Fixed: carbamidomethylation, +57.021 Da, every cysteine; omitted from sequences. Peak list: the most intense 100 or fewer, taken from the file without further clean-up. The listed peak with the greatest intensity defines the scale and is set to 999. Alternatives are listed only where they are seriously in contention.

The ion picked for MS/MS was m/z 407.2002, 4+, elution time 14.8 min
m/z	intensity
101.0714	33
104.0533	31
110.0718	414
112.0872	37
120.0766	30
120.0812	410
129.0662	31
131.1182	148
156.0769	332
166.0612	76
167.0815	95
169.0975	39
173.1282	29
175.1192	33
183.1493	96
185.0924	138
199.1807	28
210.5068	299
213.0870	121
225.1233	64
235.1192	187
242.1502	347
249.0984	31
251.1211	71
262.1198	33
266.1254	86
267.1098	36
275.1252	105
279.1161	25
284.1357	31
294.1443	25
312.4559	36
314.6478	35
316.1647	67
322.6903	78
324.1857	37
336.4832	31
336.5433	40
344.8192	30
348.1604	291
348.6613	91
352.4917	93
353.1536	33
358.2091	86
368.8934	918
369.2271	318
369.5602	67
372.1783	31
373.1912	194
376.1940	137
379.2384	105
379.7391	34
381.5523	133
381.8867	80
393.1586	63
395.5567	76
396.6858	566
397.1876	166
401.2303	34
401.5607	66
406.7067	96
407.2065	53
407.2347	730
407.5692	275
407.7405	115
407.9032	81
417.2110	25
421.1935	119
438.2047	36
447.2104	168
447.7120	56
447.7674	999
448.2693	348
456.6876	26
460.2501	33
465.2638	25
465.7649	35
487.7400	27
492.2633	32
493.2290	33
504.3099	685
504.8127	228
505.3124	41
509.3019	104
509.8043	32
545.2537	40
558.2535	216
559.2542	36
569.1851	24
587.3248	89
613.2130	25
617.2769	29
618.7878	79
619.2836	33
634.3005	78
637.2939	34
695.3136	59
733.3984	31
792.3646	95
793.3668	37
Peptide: LQMFNVTPHHHQH, 0.99
Mods: none | Molecular formula: C72H104N24O18S | Share of listed intensity explained: 34% | Bonds covered: 10 of 12 | Species: Homo sapiens | Observed mass: 1624.772 Da
Interpreted peaks: immonium Q 101.0714; immonium M 104.0533; immonium H 110.0718; immonium F 120.0812; y1 156.0769; b2-NH3 225.1233; b2 242.1502; y2-H2O 266.1254; y2-NH3 267.1098; y2 284.1357; y5²⁺ 348.1604; y5²⁺ 13C 348.6613; internal PHH 372.1783; b3 373.1912; internal MFN 393.1586; y6²⁺ 396.6858; y6²⁺ 13C 397.1876; y3 421.1935; y7-H2O²⁺ 438.2047; y7²⁺ 447.2104; y7²⁺ 13C 447.7120; y8-H2O²⁺ 487.7400; y9-NH3²⁺ 545.2537; y4 558.2535; y4 13C 559.2542; b5-NH3 617.2769; y10-NH3²⁺ 618.7878; y10-NH3²⁺ 13C 619.2836; b5 634.3005; internal PHHHQ 637.2939; y5 695.3136; y6 792.3646; y6 13C 793.3668

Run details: Sample species: Homo sapiens. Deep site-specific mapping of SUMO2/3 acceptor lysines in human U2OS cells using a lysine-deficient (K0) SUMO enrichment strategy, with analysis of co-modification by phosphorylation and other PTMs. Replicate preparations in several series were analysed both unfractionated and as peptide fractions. The sample: strain: U2OS; material: cells; method: Q Exactive HF; fraction: F5. Fragmentation | HCD.